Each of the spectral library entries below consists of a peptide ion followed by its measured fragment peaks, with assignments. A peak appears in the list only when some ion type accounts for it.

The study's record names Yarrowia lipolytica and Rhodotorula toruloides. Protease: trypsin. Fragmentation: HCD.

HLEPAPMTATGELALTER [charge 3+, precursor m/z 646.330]
mz:110.070 ab:60 (imm H)
mz:145.096 ab:44 (TA-CO internal)
mz:159.075 ab:56 (TG internal)
mz:173.091 ab:52 (TA internal)
mz:175.118 ab:110 (y1+)
mz:187.070 ab:52 (GE internal)
mz:251.150 ab:176 (b2+)
mz:288.118 ab:108 (TGE internal)
mz:304.161 ab:101 (y2+)
mz:312.137 ab:254 (PMT-H2O internal)
mz:323.171 ab:234 (b6++)
mz:330.148 ab:67 (PMT internal)
mz:362.182 ab:105 (b3-H2O+)
mz:380.193 ab:174 (b3+)
mz:405.209 ab:320 (y3+)
mz:430.210 ab:345 (b8-H2O++)
mz:439.215 ab:211 (b8++)
mz:465.729 ab:444 (b9-H2O++)
mz:474.733 ab:60 (b9++)
mz:495.266 ab:54 (y9++)
mz:516.252 ab:149 (b10-H2O++)
mz:518.293 ab:510 (y4+)
mz:521.779 ab:75 (y10-H2O++)
mz:525.258 ab:151 (b10++)
mz:544.764 ab:344 (b11-H2O++)
mz:548.283 ab:999 (b5+)
mz:572.304 ab:88 (y5-NH3+)
mz:589.331 ab:790 (y5+)
mz:609.285 ab:196 (b12-H2O++)
mz:618.289 ab:108 (b12++)
mz:640.328 ab:473 (precursor-H2O+++)
mz:665.828 ab:68 (b13-H2O++)
mz:674.833 ab:83 (b13++)
mz:686.352 ab:147 (y13-H2O++)
mz:695.359 ab:49 (y13++)
mz:702.415 ab:520 (y6+)
mz:710.349 ab:67 (b14++)
mz:776.377 ab:478 (b7+)
mz:831.457 ab:303 (y7+)
mz:859.412 ab:237 (b8-H2O+)
mz:877.423 ab:196 (b8+)
mz:888.479 ab:960 (y8+)
mz:930.444 ab:50 (b9-H2O+)
mz:948.461 ab:352 (b9+)
mz:971.512 ab:47 (y9-H2O+)
mz:989.526 ab:647 (y9+)
mz:1042.553 ab:92 (y10-H2O+)
mz:1049.508 ab:84 (b10+)
mz:1060.563 ab:217 (y10+)
mz:1106.531 ab:77 (b11+)
mz:1143.598 ab:104 (y11-H2O+)
mz:1161.610 ab:155 (y11+)
mz:1235.571 ab:321 (b12+)
Chance of being right: 99%

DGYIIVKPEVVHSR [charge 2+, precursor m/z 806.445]
mz:110.071 ab:26 (imm H)
mz:136.075 ab:203 (imm Y)
mz:175.118 ab:51 (y1+)
mz:228.169 ab:26 (VK internal)
mz:262.151 ab:31 (y2+)
mz:334.175 ab:36 (GYI internal)
mz:336.119 ab:548 (b3+)
mz:382.183 ab:37 (y3-NH3+)
mz:412.222 ab:41 (y7++)
mz:421.209 ab:53 (a4+)
mz:431.194 ab:28 (b4-H2O+)
mz:449.203 ab:458 (b4+)
mz:476.273 ab:89 (y8++)
mz:525.813 ab:30 (y9++)
mz:562.289 ab:240 (b5+)
mz:582.350 ab:93 (y10++)
mz:597.354 ab:29 (y5+)
mz:638.887 ab:77 (y11++)
mz:661.356 ab:70 (b6+)
mz:748.936 ab:115 (y13++)
mz:797.436 ab:49 (precursor-H2O++)
mz:823.445 ab:999 (y7+)
mz:951.540 ab:593 (y8+)
mz:1050.609 ab:547 (y9+)
mz:1163.692 ab:373 (y10+)
mz:1276.760 ab:48 (y11+)
Chance of being right: 99%